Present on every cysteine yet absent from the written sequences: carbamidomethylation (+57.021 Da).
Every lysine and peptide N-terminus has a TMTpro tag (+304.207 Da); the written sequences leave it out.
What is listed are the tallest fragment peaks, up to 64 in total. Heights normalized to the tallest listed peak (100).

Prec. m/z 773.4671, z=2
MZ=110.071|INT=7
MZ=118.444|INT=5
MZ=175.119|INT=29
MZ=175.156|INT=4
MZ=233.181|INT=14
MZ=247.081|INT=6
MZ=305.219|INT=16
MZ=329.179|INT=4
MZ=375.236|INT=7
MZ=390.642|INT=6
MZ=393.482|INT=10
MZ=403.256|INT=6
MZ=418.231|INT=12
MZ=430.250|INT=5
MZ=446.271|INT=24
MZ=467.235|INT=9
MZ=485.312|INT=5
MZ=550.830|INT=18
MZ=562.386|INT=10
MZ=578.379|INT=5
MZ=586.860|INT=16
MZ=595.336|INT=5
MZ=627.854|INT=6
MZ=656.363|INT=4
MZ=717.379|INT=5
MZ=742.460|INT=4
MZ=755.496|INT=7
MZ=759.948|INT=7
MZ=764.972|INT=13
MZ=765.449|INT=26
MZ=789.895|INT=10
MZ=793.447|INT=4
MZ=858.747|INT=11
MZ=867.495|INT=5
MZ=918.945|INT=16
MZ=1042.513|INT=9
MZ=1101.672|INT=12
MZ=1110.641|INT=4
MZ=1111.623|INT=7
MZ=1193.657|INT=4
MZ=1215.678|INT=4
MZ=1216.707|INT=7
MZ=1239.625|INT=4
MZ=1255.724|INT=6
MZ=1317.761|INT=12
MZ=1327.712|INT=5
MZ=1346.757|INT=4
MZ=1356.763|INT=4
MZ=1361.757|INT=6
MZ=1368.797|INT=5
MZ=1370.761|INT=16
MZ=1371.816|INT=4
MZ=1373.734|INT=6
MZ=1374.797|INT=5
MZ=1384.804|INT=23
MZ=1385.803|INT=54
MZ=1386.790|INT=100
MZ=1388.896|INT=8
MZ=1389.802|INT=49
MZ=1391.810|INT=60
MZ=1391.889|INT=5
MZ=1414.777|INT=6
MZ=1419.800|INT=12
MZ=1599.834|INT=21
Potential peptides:
  KYAEAVTR	90%
Modified residues: only the fixed ones
Error: +1.6 ppm
Explained intensity: 10%
Bond coverage: 3 of 7
From protein: Phosphoglycerate kinase 1 (PGK1, P00558)
Position in protein: 323-330
Protein's organism: Homo sapiens
Peak assignments:
y1	175.119
y3	375.236
y4	446.271
b4²⁺	550.830
b7	1371.816

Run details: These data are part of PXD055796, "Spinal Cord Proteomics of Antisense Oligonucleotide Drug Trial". Species sampled: Homo sapiens. Experimental condition: run type: fraction series; material: spinal cord tissue; extract: high-pH reversed-phase peptide fraction; fraction: 06. Digestion protease: trypsin. MS2 spectra: HCD, acquired on Orbitrap Astral.